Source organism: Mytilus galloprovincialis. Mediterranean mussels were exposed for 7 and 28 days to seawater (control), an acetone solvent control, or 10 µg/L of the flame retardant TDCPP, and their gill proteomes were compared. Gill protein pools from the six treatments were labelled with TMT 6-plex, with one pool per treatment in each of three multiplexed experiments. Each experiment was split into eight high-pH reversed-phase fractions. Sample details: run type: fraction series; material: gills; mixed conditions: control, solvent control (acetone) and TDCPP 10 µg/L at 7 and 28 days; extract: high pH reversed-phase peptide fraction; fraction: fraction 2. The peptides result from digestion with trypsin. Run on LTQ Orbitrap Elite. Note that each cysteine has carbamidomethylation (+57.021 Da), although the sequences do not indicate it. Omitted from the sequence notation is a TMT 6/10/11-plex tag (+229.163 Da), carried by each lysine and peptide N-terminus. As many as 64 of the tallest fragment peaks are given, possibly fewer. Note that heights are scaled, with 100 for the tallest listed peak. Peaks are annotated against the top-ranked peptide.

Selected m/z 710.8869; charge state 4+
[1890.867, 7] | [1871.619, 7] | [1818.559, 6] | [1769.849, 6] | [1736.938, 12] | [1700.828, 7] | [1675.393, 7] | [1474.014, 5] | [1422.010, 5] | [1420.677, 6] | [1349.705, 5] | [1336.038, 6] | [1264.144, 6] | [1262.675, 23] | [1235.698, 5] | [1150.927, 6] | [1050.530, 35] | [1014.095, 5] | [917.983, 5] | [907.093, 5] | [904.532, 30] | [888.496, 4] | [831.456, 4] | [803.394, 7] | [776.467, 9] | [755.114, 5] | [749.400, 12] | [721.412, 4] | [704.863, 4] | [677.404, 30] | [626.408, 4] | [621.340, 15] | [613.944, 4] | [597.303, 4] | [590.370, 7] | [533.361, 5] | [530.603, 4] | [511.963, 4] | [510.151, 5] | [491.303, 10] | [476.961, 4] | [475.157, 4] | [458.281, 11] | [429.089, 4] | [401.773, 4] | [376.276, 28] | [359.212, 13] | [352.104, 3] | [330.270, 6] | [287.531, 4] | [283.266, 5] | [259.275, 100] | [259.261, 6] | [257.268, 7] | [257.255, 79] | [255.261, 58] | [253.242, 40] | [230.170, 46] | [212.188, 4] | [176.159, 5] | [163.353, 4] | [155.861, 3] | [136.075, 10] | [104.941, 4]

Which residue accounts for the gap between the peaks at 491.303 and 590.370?
Measured gap 99.067 versus residue mass 99.068: a match to valine (V).

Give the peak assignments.
Y immonium = 136.075, cleaved tag = 230.170, b1 = 359.212, y1 = 376.276, b2 = 458.281, y2 = 491.303, y3 = 590.370, b3 = 621.340, y4 = 677.404, a4 = 721.412, b4 = 749.400, y5 = 776.467, y6 = 904.532, b7 = 1050.530

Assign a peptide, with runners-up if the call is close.
EVYQVSDERKEDQVSVDK
ID confidence: firm

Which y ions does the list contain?
y1, y2, y3, y4, y5 and y6.

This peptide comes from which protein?
Large ribosomal subunit protein eL6 (MGAL_10B089532, A0A8B6EI40), residues 163 to 180; number of other genes with the same peptide: 1.